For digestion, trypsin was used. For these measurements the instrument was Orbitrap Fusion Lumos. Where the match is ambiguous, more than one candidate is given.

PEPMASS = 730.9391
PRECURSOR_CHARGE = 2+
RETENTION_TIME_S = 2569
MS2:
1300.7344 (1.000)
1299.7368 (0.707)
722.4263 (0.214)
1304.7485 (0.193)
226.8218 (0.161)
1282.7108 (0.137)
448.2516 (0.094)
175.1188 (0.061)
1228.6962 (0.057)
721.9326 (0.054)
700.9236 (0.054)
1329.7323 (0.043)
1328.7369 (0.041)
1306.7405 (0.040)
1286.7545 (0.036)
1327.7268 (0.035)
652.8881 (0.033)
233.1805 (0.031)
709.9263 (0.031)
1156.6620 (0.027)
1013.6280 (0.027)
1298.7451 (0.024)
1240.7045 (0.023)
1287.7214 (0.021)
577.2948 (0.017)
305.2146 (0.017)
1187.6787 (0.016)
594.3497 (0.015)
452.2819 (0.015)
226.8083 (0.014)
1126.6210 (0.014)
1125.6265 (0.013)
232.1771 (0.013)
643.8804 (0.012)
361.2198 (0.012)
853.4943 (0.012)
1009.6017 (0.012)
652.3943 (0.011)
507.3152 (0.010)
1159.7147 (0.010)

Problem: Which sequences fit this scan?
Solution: {"[TMTpro]-FK[TMTpro]ESSVR": 0.99}

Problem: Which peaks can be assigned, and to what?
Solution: {"722.4263": "precursor-NH3^2+", "448.2516": "y4", "175.1188": "y1", "721.9326": "precursor-H2O^2+", "1286.7545": "b6", "1013.6280": "b3", "577.2948": "y5", "305.2146": "cleaved tag", "594.3497": "b5^2+", "452.2819": "b1", "643.8804": "b6^2+", "361.2198": "y3", "1009.6017": "y6"}

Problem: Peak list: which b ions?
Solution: b1, b3, b5 and b6.

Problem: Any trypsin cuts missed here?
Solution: The chain stayed uncut after K2, which makes 1.

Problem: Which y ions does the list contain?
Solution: y1, y3, y4, y5 and y6.

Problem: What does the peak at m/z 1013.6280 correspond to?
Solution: m/z 1013.6280 is due to b3, that is, the first 3 residues (FKE), charge 1+.